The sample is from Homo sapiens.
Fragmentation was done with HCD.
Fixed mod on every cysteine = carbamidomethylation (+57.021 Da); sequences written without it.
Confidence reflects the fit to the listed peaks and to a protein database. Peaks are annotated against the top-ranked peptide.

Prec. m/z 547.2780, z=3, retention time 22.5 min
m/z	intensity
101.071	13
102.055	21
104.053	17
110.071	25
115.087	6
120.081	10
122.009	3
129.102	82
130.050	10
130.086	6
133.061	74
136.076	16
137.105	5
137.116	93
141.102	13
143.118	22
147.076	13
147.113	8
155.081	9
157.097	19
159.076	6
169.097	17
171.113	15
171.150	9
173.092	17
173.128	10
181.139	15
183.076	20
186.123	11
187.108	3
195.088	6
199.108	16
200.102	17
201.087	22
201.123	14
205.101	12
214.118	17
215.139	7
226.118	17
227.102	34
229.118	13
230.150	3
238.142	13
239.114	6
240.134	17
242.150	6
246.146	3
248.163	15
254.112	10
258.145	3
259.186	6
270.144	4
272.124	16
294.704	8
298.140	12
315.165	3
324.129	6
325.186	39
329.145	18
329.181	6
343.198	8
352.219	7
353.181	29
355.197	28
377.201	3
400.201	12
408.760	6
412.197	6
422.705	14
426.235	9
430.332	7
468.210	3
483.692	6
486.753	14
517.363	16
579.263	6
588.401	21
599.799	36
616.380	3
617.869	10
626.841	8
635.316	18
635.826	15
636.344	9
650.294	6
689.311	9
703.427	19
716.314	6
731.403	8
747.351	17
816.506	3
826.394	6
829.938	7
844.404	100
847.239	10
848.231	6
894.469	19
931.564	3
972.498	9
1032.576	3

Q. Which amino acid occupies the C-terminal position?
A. Lysine, K.

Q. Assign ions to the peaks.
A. 102.055 is a(1); 129.102 is y(1)-H2O; 130.086 is y(1)-NH3; 147.113 is y(1); 173.092 is a(2); 183.076 is b(2)-H2O; 201.087 is b(2); 230.150 is y(2)-H2O; 242.150 is internal-AAV; 248.163 is y(2); 254.112 is b(3)-H2O; 272.124 is b(3); 298.140 is internal-APE; 353.181 is b(4)-H2O; 355.197 is internal-PEK; 377.201 is y(3); 422.705 is y(8) 2+; 426.235 is internal-APEK; 468.210 is internal-PPASD; 486.753 is y(9) 2+; 579.263 is y(5); 599.799 is y(11) 2+; 635.316 is y(12) 2+; 650.294 is y(6); 747.351 is y(7); 826.394 is y(8)-H2O; 844.404 is y(8); 972.498 is y(9)

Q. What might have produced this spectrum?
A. EAAVAPEKPPASDETK
Match probability: 99%

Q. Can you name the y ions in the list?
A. y1, y2, y3, y5, y6, y7, y8, y9, y11 and y12.

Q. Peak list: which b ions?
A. b2 and b3.

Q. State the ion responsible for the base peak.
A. That peak, m/z 844.404, is y(8): the last 8 residues (PPASDETK), charge 1+.